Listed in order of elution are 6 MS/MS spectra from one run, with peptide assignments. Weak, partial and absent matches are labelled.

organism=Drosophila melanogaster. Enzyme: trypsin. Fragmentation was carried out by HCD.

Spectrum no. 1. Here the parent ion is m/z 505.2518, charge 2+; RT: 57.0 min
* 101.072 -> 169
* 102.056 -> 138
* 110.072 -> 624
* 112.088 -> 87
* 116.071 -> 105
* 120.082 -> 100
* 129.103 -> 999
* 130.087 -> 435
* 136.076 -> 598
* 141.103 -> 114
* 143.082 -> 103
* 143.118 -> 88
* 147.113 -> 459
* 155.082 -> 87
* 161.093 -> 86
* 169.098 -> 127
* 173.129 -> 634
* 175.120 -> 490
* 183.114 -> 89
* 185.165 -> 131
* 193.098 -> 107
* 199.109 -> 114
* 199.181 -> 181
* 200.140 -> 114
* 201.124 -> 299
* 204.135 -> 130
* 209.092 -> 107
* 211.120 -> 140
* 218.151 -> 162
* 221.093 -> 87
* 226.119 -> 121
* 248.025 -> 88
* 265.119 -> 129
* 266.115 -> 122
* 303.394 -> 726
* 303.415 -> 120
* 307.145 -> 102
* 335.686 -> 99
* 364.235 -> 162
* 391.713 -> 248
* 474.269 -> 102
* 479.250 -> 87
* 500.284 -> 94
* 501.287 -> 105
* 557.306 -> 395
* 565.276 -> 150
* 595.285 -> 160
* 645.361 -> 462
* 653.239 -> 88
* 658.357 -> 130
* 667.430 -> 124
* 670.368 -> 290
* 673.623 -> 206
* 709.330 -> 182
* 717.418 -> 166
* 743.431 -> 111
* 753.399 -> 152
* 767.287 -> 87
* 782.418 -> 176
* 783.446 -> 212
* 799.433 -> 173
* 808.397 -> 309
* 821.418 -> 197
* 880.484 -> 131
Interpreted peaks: no assignments
Leading candidate: not identified
Measured neutral mass: 1008.489 Da

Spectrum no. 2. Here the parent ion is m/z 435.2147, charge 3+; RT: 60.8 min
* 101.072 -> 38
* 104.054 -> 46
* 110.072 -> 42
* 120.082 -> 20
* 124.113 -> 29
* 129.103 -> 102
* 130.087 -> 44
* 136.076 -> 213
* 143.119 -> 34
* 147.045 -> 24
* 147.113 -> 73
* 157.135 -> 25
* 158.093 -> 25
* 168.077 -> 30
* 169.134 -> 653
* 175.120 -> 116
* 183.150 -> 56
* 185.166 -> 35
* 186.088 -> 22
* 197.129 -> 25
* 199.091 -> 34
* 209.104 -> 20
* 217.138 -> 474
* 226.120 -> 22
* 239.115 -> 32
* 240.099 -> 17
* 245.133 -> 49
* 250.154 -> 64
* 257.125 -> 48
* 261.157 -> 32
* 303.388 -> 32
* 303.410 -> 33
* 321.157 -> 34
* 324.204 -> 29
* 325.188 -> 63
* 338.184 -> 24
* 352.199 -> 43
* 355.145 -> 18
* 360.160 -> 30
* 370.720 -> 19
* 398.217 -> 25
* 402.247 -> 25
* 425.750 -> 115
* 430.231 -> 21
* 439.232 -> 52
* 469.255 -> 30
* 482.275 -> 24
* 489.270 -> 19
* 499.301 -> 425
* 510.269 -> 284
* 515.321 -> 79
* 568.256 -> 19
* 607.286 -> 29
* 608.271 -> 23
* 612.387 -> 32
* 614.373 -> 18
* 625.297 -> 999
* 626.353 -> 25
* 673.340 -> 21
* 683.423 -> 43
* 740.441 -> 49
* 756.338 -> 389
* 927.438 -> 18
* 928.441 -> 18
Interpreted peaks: no assignments
Leading candidate: no peptide assigned
Measured neutral mass: 1302.622 Da

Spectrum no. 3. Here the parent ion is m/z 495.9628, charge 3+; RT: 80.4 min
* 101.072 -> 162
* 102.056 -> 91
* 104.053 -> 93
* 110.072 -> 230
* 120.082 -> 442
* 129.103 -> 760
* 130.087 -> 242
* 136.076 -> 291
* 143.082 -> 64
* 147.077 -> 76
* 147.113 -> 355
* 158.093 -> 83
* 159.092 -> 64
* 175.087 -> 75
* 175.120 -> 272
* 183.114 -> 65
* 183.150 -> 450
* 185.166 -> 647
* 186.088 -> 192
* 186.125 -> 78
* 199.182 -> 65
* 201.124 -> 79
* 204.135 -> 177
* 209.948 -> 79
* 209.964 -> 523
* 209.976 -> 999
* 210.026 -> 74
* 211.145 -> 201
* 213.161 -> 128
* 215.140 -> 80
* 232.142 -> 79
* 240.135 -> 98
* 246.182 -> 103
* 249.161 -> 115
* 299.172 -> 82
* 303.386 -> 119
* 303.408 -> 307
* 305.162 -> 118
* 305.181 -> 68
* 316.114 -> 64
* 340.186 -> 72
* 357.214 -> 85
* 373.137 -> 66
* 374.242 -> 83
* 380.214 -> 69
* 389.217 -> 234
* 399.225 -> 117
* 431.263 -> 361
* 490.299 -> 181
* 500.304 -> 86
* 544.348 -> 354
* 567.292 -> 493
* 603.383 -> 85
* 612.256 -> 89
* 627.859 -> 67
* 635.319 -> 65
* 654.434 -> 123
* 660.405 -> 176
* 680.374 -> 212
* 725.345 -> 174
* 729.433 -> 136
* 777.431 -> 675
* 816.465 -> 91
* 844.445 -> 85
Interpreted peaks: 129.103 [y1-H2O]; 431.263 [y4]; 147.113 [y1]; 544.348 [y5]; 130.087 [y1-NH3]; 211.145 [b2-NH3]; 101.072 [immonium Q]; 729.433 [y7]; 399.225 [b8-NH3 2+]; 246.182 [y2]; 102.056 [immonium E]; 816.465 [y8]; 357.214 [b3]; 374.242 [y3]; 340.186 [b3-NH3]
Leading candidate: VKELISSGQLGQVK
ID confidence: 99%
Other contenders: none
Monoisotopic mass: 1484.8562 Da
Bonds covered: 8 of 13
Measured neutral mass: 1484.867 Da

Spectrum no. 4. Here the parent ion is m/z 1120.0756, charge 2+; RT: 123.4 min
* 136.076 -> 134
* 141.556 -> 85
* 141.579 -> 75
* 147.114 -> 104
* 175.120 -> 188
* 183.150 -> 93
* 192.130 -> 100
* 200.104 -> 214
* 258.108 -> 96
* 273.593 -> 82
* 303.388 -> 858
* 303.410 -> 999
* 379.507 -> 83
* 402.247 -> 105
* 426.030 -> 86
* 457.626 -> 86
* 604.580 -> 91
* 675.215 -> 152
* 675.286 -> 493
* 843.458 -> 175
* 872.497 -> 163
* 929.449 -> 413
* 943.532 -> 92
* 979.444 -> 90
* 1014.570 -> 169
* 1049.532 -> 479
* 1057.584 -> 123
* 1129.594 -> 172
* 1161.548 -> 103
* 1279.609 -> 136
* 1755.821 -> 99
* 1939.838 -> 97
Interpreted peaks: no assignments
Leading candidate: unassigned
Measured neutral mass: 2238.137 Da

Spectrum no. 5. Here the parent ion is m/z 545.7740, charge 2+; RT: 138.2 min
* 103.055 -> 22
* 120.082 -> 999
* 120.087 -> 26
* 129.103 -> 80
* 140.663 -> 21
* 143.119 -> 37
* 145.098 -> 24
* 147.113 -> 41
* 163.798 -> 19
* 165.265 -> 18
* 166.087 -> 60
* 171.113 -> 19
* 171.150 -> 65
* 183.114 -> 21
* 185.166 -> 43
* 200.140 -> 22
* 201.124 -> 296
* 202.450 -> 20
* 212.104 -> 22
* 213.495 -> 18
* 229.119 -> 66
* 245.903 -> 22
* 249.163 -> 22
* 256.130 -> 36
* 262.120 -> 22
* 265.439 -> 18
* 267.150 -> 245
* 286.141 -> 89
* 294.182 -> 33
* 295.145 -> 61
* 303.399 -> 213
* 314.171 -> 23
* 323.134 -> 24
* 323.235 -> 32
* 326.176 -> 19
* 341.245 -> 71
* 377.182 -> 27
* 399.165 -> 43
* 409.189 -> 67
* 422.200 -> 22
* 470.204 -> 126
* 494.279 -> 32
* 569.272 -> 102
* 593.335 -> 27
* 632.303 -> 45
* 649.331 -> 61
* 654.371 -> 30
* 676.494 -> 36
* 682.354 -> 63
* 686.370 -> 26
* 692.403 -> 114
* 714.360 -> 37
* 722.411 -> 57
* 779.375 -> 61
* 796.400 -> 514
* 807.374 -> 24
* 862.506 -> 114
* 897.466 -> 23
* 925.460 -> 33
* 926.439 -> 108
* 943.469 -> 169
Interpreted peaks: no assignments
Leading candidate: no peptide assigned
Measured neutral mass: 1089.533 Da

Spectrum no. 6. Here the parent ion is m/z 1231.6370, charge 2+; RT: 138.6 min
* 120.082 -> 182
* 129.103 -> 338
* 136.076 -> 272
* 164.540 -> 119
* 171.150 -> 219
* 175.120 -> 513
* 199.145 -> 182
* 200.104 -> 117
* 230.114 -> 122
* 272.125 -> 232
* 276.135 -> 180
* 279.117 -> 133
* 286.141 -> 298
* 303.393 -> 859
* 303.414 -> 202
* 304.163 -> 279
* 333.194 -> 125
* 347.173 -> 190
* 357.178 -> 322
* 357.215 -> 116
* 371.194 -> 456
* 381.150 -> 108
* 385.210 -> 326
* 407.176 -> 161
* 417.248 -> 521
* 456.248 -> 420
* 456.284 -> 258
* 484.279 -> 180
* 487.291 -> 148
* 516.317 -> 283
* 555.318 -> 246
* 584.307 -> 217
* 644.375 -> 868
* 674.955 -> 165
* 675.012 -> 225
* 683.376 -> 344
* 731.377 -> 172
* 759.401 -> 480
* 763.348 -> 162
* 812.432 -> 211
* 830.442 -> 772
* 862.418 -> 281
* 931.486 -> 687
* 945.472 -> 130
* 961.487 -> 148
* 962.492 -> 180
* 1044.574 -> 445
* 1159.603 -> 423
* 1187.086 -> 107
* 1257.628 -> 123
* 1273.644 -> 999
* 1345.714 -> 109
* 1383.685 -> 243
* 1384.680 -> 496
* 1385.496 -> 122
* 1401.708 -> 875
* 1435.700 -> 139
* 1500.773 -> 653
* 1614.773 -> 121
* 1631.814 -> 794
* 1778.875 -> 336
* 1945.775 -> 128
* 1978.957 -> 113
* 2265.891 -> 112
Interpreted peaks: no assignments
Leading candidate: unidentified
Measured neutral mass: 2461.259 Da